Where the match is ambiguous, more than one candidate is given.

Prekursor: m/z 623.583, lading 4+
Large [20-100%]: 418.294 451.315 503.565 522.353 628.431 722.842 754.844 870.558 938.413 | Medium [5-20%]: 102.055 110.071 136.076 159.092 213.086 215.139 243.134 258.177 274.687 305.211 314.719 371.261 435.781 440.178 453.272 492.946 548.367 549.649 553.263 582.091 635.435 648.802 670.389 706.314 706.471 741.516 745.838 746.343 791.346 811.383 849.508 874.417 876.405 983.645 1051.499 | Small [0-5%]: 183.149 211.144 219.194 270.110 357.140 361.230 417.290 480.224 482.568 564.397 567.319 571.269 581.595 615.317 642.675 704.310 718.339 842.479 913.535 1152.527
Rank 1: (itraq8)-LPLLELPDGSTIFSSHSM(ox)AR (prob. 0.99)
Modified residues: an iTRAQ 8-plex tag on the N-terminus and oxidation on M18
Formula: C103[13C]7H179N28[15N]O34S
From protein: GST N-terminal domain-containing protein (PTTT1_LOCUS47214, A0A8J9SF79)
Protein's organism: Phaeodactylum tricornutum
Neutral mass: 2490.303 Da
Ions assigned: 102.055 is Imm-E | 110.071 is Imm-H | 183.149 is int(PL-28) | 211.144 is int(PL) | 213.086 is int(PD) | 215.139 is int(TI) | 243.134 is int(LE) | 270.110 is int(PDG) | 305.211 is intact tag | 357.140 is int(PDGS) | 418.294 is b1 | 453.272 is int(PLLE) | 480.224 is y4 | 503.565 is y14^3 | 571.269 is int(PDGSTI) | 628.431 is b3 | 648.802 is y12^2 | 704.310 is y6 | 706.314 is y13^2 | 722.842 is y14-64^2 | 741.516 is b4 | 745.838 is y14-18^2 | 746.343 is y14-18^2 iso1 | 754.844 is y14^2 | 791.346 is y7 | 811.383 is y15^2 | 870.558 is b5 | 874.417 is y8-64 | 938.413 is y8 | 983.645 is b6 | 1051.499 is y9 | 1152.527 is y10

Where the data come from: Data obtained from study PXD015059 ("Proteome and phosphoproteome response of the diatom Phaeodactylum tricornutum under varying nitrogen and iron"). The specimen is from Phaeodactylum tricornutum. Enzyme: trypsin. Measured on LTQ Orbitrap Velos.